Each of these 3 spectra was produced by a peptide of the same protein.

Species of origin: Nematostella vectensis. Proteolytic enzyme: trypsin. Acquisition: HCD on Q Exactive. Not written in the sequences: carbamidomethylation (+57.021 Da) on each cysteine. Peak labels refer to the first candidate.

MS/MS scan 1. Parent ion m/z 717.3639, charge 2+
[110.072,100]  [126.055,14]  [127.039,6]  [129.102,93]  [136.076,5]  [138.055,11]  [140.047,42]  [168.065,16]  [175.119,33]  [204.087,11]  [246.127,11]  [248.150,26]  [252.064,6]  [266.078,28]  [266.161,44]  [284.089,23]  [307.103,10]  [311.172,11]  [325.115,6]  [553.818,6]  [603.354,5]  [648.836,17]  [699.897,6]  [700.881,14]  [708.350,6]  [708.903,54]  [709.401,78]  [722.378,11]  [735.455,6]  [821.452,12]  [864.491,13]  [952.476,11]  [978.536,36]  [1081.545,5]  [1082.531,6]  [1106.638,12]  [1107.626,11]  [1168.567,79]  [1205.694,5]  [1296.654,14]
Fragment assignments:
175.119: y1
722.378: y6
821.452: y7
1081.545: y9
1168.567: y10
1296.654: y11
648.836: y11++
266.161: b2
248.150: b2-H2O
708.350: parent-H2O++
110.072: imm H
136.076: imm Y
Candidate peptides: {"HKSEMVIYEAAR": "99%"}

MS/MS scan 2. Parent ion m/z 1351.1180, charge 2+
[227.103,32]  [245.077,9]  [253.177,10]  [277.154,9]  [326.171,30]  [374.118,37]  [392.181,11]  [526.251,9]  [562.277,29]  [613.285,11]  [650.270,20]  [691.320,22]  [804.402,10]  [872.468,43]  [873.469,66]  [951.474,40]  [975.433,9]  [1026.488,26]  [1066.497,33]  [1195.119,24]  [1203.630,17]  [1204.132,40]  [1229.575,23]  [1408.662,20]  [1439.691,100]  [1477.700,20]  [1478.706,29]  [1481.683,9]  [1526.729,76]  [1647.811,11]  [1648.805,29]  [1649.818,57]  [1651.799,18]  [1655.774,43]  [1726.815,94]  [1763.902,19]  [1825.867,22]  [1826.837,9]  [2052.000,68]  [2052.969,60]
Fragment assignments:
562.277: y4
691.320: y5
804.402: y6
951.474: y7
1066.497: y8
1229.575: y9
1439.691: y11
1526.729: y12
1655.774: y13
1726.815: y14
1825.867: y15
1026.488: y17++
277.154: b2
392.181: b3
650.270: b5
975.433: b8
227.103: int. EP
245.077: int. DE
326.171: int. PEV
374.118: int. DEE
526.251: int. PEVAE
613.285: int. PEVAES
Candidate peptides: {"YLDEEPEVAESPLYDFLENCLR": "99%"}

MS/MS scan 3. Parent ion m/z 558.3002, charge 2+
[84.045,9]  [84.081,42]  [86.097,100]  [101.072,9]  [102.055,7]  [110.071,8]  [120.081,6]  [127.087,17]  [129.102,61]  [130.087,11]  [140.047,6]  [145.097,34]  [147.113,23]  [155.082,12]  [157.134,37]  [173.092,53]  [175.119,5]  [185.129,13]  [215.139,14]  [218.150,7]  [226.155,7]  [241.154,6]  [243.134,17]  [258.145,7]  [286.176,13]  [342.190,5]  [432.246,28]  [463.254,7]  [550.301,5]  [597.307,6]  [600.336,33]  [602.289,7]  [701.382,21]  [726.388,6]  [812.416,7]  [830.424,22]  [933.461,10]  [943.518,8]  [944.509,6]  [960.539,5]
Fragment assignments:
147.113: y1
432.246: y4
600.336: y6
701.382: y7
830.424: y8
943.518: y9
173.092: b2
286.176: b3
129.102: y1-H2O
130.087: y1-NH3
342.190: y7-H2O++
812.416: y8-H2O
463.254: y9-H2O++
155.082: b2-H2O
145.097: a2
157.134: int. AI-CO
185.129: int. AI
215.139: int. IE-CO
243.134: int. IE
84.045: imm E-H2O
84.081: imm K-NH3
86.097: imm L/I
102.055: imm E
Candidate peptides: {"TAIETPAPSTK": "99%"}

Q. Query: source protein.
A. Coatomer subunit gamma (NEMVEDRAFT_v1g186367, A7S6Q5).

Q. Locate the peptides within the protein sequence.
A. YLDEEPEVAESPLYDFLENCLR (239-260), HKSEMVIYEAAR (261-272), TAIETPAPSTK (597-607).

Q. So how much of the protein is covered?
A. 5% coverage, from 45 of 881 residues.